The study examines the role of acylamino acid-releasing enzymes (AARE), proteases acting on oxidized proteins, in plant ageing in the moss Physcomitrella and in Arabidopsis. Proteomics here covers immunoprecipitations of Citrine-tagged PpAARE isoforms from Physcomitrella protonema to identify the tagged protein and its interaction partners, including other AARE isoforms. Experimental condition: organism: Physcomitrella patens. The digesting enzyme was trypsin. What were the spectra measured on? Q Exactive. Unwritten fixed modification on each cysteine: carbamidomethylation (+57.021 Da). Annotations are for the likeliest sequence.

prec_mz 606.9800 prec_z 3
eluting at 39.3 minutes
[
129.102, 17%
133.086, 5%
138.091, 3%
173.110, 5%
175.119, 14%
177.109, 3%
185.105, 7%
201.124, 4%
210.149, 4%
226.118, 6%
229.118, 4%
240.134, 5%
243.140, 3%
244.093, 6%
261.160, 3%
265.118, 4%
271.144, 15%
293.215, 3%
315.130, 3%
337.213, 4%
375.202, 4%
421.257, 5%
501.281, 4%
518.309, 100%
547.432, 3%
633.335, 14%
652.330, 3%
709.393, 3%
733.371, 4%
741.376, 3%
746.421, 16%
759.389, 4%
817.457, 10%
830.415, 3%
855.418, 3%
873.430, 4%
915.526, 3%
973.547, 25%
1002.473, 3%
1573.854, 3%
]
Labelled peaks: 175.119 = y1; 421.257 = y3; 518.309 = y4; 633.335 = y5; 746.421 = y6; 817.457 = y7; 759.389 = b7; 873.430 = b8; 1002.473 = b9; 501.281 = y4-NH3; 240.134 = b2-H2O; 741.376 = b7-H2O; 855.418 = b8-H2O; 201.124 = int(LD-CO); 229.118 = int(LD); 244.093 = int(NE); 315.130 = int(ANE)
Top hit: EKLDTTANEALDPFVR
Estimated probability: 0.99
Elemental formula: C79H127N21O28 | Precursor mass error: +1.2 ppm | Explained intensity: 60% | Measured neutral mass: 1817.918 Da | Residues the ladder does not order: E1-A7, F14-V15